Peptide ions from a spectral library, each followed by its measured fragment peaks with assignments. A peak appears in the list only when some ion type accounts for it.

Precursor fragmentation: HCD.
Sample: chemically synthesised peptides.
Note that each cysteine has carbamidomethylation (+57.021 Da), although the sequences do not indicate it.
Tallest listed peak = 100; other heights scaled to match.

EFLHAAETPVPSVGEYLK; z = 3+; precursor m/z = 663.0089
add_peak(102.055, 11) a1
add_peak(110.071, 36) immonium H
add_peak(120.080, 10) immonium F
add_peak(129.102, 24) y1-H2O
add_peak(130.086, 11) y1-NH3
add_peak(136.075, 21) immonium Y
add_peak(147.112, 23) y1
add_peak(157.097, 13) int(VG)
add_peak(167.081, 11) int(PS-H2O)
add_peak(169.133, 27) int(PV-CO)
add_peak(185.091, 20) int(PS)
add_peak(187.071, 5) int(GE)
add_peak(197.128, 7) int(PV)
add_peak(199.107, 5) int(TP)
add_peak(209.105, 9) int(HA)
add_peak(223.154, 15) int(LH-CO)
add_peak(249.123, 7) a2
add_peak(251.149, 14) int(LH)
add_peak(260.196, 16) y2
add_peak(266.148, 12) int(VPS-H2O)
add_peak(277.117, 4) b2
add_peak(284.160, 7) int(VPS)
add_peak(286.138, 9) int(VGE)
add_peak(341.180, 6) int(PSVG)
add_peak(350.133, 23) int(GEY)
add_peak(373.171, 6) int(AAET)
add_peak(398.216, 5) y7++
add_peak(409.183, 6) int(HAAE)
add_peak(423.258, 19) y3
add_peak(441.209, 7) b8-H2O++
add_peak(446.742, 30) y8++
add_peak(449.204, 6) int(VGEY)
add_peak(463.218, 6) int(GEYL)
add_peak(470.223, 18) int(PSVGE)
add_peak(489.737, 6) b9-H2O++
add_peak(498.743, 5) b9++
add_peak(499.267, 10) a4
add_peak(509.249, 18) b4-H2O
add_peak(527.259, 28) b4
add_peak(552.298, 8) y4
add_peak(570.304, 12) a5
add_peak(580.289, 22) b5-H2O
add_peak(598.296, 37) b5
add_peak(609.322, 26) y5
add_peak(633.286, 19) int(PSVGEY)
add_peak(641.337, 7) a6
add_peak(651.322, 25) b6-H2O
add_peak(669.330, 37) b6
add_peak(686.350, 11) y13-H2O++
add_peak(708.391, 23) y6
add_peak(770.381, 7) a7
add_peak(777.411, 5) y7-H2O
add_peak(780.366, 15) b7-H2O
add_peak(795.423, 44) y7
add_peak(798.376, 29) b7
add_peak(864.409, 6) b16++
add_peak(874.470, 11) y8-H2O
add_peak(881.410, 50) b8-H2O
add_peak(892.474, 100) y8
add_peak(899.422, 38) b8
P(correct): 0.99